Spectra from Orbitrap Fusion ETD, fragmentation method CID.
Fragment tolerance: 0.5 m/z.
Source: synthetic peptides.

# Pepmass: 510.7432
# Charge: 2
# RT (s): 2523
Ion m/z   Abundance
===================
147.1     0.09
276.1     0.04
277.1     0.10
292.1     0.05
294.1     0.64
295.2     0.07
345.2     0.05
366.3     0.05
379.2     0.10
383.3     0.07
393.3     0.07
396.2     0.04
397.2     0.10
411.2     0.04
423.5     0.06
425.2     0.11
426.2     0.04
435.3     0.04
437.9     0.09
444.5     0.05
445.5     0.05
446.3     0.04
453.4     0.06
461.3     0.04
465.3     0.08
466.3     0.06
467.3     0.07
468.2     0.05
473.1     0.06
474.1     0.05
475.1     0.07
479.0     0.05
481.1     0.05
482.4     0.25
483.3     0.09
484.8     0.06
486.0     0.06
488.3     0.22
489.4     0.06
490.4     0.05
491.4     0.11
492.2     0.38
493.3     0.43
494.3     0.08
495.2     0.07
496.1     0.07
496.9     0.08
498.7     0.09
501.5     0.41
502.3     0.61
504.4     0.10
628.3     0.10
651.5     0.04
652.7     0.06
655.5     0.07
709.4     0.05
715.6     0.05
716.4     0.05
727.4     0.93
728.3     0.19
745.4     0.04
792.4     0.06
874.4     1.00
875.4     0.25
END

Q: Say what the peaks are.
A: 147.1 = y1 +Q | 294.1 = y2 +F | 393.3 = y3 +V | 792.4 = y6 +HDF | 397.2 = y6(2+) | 366.3 = b3 +DIH | 628.3 = b5 +DF | 727.4 = b6 +V | 874.4 = b7 +F | 437.9 = b7(2+) | 276.1 = y2-H2O | 277.1 = y2-NH3 | 501.5 = precursor-H2O(2+) | 728.3 = b6 M+1 | 875.4 = b7 M+1

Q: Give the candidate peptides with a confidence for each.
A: DIHDFVFQ
Chance of being right: 0.99

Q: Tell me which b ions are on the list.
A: b3, b5, b6 and b7.

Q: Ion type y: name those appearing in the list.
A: y1, y2, y3 and y6.

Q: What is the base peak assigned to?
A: The peak at m/z 874.4 is the ion b7, which here means the first 7 residues (DIHDFVF), charge 1+.

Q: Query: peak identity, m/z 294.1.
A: The peak at m/z 294.1 is assigned to y2, which represents the last 2 residues (FQ), charge 1+.